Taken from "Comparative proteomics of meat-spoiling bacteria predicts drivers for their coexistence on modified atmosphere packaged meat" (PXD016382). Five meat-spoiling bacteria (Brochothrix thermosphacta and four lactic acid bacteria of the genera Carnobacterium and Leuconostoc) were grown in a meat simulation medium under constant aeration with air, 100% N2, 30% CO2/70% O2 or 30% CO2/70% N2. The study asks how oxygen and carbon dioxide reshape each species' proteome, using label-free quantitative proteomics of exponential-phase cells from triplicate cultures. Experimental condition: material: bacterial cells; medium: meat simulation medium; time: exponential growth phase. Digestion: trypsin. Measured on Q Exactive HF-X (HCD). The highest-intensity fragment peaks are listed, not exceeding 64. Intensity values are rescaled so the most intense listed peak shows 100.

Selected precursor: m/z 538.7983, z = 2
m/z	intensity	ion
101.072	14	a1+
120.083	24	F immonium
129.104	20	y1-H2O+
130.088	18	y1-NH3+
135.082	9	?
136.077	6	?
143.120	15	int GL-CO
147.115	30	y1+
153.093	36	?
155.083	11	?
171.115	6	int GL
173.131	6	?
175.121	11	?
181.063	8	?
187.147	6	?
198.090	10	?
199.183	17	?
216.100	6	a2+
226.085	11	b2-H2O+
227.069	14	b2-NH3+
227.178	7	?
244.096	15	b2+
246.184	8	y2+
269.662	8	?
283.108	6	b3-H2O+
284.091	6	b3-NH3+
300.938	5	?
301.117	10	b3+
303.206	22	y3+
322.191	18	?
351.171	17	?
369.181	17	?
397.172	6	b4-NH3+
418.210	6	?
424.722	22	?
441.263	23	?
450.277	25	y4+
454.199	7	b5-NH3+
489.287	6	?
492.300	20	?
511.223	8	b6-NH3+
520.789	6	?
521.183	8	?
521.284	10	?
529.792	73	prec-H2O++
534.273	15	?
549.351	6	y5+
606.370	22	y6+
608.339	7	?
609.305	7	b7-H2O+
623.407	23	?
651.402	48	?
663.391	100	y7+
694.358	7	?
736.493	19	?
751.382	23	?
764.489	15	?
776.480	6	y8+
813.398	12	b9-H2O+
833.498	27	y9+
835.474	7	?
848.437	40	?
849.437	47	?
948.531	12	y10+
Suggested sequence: QDGLGGVFGVK - 0.99
PTMs: none | Chemical formula: C48H77N13O15 | Theoretical neutral mass: 1075.5662 Da | Explained intensity: 50% | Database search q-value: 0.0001
Probably co-isolated: RANVPIIPGSDGFIR (3+, m/z 537.98): y1+ (175.121), b4+ (441.263), y4+ (492.300), b6+ (651.402), y6+ (694.358), y7+ (751.382), b7+ (764.489), y8+ (848.437)